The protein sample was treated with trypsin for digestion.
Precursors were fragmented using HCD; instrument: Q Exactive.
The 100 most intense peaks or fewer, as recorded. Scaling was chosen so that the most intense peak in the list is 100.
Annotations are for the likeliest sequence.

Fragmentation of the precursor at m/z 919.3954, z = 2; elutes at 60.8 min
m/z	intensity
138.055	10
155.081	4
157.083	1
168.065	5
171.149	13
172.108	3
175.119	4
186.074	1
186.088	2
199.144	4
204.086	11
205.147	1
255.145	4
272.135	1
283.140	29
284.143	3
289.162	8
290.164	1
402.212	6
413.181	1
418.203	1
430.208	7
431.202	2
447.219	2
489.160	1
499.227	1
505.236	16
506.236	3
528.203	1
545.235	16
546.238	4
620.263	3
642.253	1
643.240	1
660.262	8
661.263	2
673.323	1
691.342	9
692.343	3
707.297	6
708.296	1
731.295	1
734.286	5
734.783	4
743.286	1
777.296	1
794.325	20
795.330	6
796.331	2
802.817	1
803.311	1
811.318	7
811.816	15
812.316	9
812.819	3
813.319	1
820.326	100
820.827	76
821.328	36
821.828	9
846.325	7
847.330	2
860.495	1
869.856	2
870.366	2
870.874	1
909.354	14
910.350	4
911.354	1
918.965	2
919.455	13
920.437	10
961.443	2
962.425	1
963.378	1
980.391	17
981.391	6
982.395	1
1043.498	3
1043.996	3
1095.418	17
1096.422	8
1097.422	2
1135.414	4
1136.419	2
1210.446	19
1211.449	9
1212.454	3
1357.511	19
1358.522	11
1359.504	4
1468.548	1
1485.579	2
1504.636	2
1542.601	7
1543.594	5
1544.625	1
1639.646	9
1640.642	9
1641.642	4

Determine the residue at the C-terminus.
Residue: arginine (R).

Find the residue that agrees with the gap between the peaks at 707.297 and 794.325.
Observed difference: 87.028. Matching residue: serine (S). Residue mass: 87.032.

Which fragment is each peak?
m/z 175.119: y1+ +R
m/z 289.162: y2+ +N
m/z 418.203: y3+ +E
m/z 505.236: y4+ +S
m/z 620.263: y5+ +D
m/z 707.297: y6+ +S
m/z 794.325: y7+ +S
m/z 909.354: y8+ +D
m/z 980.391: y9+ +A
m/z 1095.418: y10+ +D
m/z 1210.446: y11+ +D
m/z 1357.511: y12+ +F
m/z 1485.579: y13+ +Q
m/z 743.286: y13++
m/z 1542.601: y14+ +G
m/z 1639.646: y15+ +P
m/z 820.326: y15++
m/z 869.856: y16++ +V
m/z 199.144: b2+ +VV
m/z 272.135: y2-NH3+
m/z 777.296: y7-NH3+
m/z 1468.548: y13-NH3+
m/z 734.286: y13-H2O++
m/z 811.318: y15-H2O++
m/z 811.816: y15-NH3++
m/z 171.149: a2+
m/z 155.081: PG internal
m/z 186.088: GQ internal
m/z 283.140: PGQ internal
m/z 430.208: PGQF internal
m/z 545.235: PGQFD internal
m/z 660.262: PGQFDD internal
m/z 284.143: PGQ internal M+1
m/z 290.164: y2+ M+1
m/z 506.236: y4+ M+1
m/z 546.238: PGQFD internal M+1
m/z 661.263: PGQFDD internal M+1
m/z 708.296: y6+ M+1
m/z 734.783: y13-H2O++ M+1
m/z 795.330: y7+ M+1
m/z 796.331: y7+ M+2
m/z 812.316: y15-NH3++ M+1
m/z 812.819: y15-NH3++ M+2
m/z 813.319: y15-NH3++ M+3
m/z 820.827: y15++ M+1
m/z 821.328: y15++ M+2
m/z 821.828: y15++ M+3
m/z 870.366: y16++ M+1
m/z 870.874: y16++ M+2
m/z 910.350: y8+ M+1
m/z 911.354: y8+ M+2
m/z 981.391: y9+ M+1
m/z 982.395: y9+ M+2
m/z 1096.422: y10+ M+1
m/z 1097.422: y10+ M+2
m/z 1211.449: y11+ M+1
m/z 1212.454: y11+ M+2
m/z 1358.522: y12+ M+1
m/z 1543.594: y14+ M+1
m/z 1640.642: y15+ M+1
m/z 1641.642: y15+ M+2

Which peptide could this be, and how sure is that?
1. VVPGQFDDADSSDSENR	confident

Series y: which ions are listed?
y1, y2, y3, y4, y5, y6, y7, y8, y9, y10, y11, y12, y13, y14, y15 and y16.

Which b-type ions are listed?
b2.

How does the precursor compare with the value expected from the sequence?
Calculated m/z: 919.3954; error: 0.0 ppm.